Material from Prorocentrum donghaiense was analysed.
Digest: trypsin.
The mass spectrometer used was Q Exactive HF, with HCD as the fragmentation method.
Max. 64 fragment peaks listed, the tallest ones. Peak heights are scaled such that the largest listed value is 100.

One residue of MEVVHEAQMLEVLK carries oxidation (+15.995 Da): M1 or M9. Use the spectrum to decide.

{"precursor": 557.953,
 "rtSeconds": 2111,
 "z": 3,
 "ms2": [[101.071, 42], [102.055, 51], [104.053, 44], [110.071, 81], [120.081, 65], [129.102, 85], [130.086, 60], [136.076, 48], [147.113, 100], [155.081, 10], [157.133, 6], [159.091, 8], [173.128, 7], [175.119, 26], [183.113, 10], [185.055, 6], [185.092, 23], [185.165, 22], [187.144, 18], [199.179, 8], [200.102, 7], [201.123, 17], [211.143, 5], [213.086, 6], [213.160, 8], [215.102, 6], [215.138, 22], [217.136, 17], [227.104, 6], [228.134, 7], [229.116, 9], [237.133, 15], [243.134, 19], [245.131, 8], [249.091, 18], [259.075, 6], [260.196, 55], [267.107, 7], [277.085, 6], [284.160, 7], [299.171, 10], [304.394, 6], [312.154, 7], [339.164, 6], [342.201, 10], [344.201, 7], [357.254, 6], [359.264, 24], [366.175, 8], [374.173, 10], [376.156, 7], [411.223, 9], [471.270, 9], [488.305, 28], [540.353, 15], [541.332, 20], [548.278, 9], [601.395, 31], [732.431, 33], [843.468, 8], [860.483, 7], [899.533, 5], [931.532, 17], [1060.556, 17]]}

Take y6 at 732.431, y8 at 931.532 and y9 at 1060.556: this evidence fits M1 and not M9. So it is M1: M[Oxidation]EVVHEAQMLEVLK.

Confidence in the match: confident, 99%
Peaks accounted for:
  147.113 y1 +K
  260.196 y2 +L
  359.264 y3 +V
  488.305 y4 +E
  601.395 y5 +L
  732.431 y6 +M
  860.483 y7 +Q
  931.532 y8 +A
  1060.556 y9 +E
  277.085 b2 +M[Oxidation]E
  376.156 b3 +V
  129.102 y1-H2O
  130.086 y1-NH3
  843.468 y7-NH3
  213.086 b2-CH4SO
  259.075 b2-H2O
  312.154 b3-CH4SO
  411.223 b4-CH4SO
  548.278 b5-CH4SO
  249.091 a2
  185.165 int(VL-CO)
  200.102 int(AQ)
  201.123 int(EV-CO)
  213.160 int(VL)
  215.138 int(LE-CO)
  217.136 int(ML-CO)
  229.116 int(EV)
  237.133 int(VH)
  243.134 int(LE)
  245.131 int(ML)
  267.107 int(HE)
  342.201 int(LEV)
  366.175 int(VHE)
  374.173 int(MLE)
  101.071 imm. Q
  102.055 imm. E
  104.053 imm. M
  110.071 imm. H